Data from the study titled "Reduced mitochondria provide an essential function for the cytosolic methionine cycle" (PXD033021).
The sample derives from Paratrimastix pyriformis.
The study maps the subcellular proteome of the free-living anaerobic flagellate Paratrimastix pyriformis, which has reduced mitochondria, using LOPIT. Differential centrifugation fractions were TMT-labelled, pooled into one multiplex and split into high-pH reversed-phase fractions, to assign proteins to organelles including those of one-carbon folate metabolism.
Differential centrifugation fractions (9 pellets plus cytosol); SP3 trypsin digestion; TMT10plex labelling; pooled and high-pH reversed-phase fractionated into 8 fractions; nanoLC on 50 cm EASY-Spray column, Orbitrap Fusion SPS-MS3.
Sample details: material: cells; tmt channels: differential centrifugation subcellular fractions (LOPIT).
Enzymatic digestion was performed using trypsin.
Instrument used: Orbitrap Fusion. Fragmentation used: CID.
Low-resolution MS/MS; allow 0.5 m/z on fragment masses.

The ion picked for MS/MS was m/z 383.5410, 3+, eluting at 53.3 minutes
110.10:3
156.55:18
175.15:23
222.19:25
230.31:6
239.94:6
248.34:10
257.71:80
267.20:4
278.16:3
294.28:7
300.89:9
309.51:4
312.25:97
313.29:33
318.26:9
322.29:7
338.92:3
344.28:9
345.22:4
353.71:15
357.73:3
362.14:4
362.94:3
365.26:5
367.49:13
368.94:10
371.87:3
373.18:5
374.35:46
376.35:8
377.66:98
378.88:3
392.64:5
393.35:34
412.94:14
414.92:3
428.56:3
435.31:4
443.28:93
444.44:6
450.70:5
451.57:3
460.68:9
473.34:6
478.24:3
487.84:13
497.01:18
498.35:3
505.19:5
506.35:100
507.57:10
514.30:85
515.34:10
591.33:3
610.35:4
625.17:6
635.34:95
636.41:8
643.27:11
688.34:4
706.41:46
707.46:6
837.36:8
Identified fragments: 175.15 (y1 +R), 312.25 (y2 +H), 156.55 (y2++), 443.28 (y3 +M), 222.19 (y3++), 514.30 (y4 +A), 257.71 (y4++), 643.27 (y5 +E), 322.29 (y5++), 393.35 (b1 +[TMT6plex]-Y), 506.35 (b2 +L), 635.34 (b3 +E), 318.26 (b3++), 706.41 (b4 +A), 353.71 (b4++), 837.36 (b5 +M), 487.84 (b6++ +H), 365.26 (a1), 377.66 (parent-H2O+++), 110.10 (Imm-H), 444.44 (y3 isotope), 515.34 (y4 isotope), 636.41 (b3 isotope), 707.46 (b4 isotope)
Candidates, best first: {"[TMT6plex]-YLEAMHR": "99%"}
Formula: C48[13C]4H82N13[15N]O13S
Monoisotopic mass: 1147.6011 Da
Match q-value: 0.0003
Protein: SPFH/Band 7/PHB domain protein (PAPYR_7212, A0ABQ8UFV8)
Protein positions: 322-328
Organism: Paratrimastix pyriformis
Measured neutral mass: 1147.601 Da